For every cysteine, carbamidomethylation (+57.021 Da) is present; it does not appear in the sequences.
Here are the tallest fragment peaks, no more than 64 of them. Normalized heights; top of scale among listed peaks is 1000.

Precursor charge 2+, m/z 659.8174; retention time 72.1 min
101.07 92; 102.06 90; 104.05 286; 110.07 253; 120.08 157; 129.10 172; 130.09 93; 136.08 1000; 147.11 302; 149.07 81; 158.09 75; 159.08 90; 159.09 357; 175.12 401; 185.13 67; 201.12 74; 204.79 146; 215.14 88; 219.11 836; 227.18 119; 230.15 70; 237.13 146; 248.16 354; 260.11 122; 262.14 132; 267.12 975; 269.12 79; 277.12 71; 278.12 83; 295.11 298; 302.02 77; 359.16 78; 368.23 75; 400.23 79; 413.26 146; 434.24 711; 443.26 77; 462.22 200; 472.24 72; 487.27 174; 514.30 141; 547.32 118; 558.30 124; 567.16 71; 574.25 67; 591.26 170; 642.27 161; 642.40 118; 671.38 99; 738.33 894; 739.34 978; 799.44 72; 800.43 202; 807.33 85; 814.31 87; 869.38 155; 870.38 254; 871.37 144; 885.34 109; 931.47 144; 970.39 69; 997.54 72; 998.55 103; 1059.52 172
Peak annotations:
ion	m/z
y1	175.12
y4	400.23
y5	487.27
y6	558.30
y7	671.38
y8	800.43
y9	931.47
y10	1059.52
b2	260.11
y1-NH3	158.09
imm(Q)	101.07
imm(E)	102.06
imm(M)	104.05
Call: MQQMELASGAPR (90%)
Precursor mass error: +2.5 ppm; Bond coverage: 8 of 11; Measured neutral mass: 1317.620 Da; Stretches of unproven order: M1-Q2, G9-P11

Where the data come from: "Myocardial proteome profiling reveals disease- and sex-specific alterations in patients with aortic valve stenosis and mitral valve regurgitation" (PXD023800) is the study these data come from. Species sampled: Homo sapiens. Sample details: run type: pooled QC; method: Q Exactive HF-X, label-free data-dependent acquisition, unfractionated. Protein cleavage by trypsin. Spectra were acquired by HCD fragmentation.